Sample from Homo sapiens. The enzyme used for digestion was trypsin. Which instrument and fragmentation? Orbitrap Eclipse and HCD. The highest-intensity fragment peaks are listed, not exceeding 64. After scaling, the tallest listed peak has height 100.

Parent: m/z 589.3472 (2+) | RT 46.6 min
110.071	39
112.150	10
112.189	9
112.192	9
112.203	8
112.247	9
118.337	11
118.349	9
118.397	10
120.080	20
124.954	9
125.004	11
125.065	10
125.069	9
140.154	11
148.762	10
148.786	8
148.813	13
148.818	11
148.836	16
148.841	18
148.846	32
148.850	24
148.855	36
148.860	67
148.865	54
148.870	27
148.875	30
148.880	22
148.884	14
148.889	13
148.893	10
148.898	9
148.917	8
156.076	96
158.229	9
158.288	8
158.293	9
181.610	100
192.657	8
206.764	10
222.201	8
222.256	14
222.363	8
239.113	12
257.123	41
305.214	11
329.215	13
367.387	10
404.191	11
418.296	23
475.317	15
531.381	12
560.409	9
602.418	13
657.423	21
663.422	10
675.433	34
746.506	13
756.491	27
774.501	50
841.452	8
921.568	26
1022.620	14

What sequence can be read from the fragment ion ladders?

The precursor is at m/z 589.3472, its charge is 2+, and its neutral mass is 1176.680 Da.

y series, C-terminal residue first, counted from water plus a proton (19.018):
y1 156.076: +137.058 = H
y2 257.123: +101.047 = T
y3 404.191: +147.068 = F
Step from the last y ion to MH+: 773.50 = a gap of unknown composition

b ions read from the N-terminal end; the starting point is a proton (1.007):
b1 418.296: +417.289 = L/I with the terminal +304.21
b2 475.317: +57.021 = G
b4 675.433: +200.116 = possibly L/I + S, or T + V
b5 774.501: +99.068 = V
b6 921.568: +147.067 = F
b7 1022.620: +101.052 = T
Gap from the last b ion to MH+ - H2O: 137.06 = H

That gives (+304.21)-LG[gap 200.116]VFTH; these steps do not settle the rest. Any L could be I.

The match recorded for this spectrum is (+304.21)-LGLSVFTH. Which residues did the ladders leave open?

LS weighs 200.116, for the gap of 200.116.
Its calculated mass is 1176.683 Da, and the precursor gives 1176.680.

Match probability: 99%
Labelled peaks: 110.071 is H immonium; 120.080 is F immonium; 156.076 is y1; 239.113 is y2-H2O; 257.123 is y2; 305.214 is cleaved tag; 404.191 is y3; 418.296 is b1; 475.317 is b2; 560.409 is a3; 657.423 is b4-H2O; 675.433 is b4; 746.506 is a5; 756.491 is b5-H2O; 774.501 is b5; 921.568 is b6; 1022.620 is b7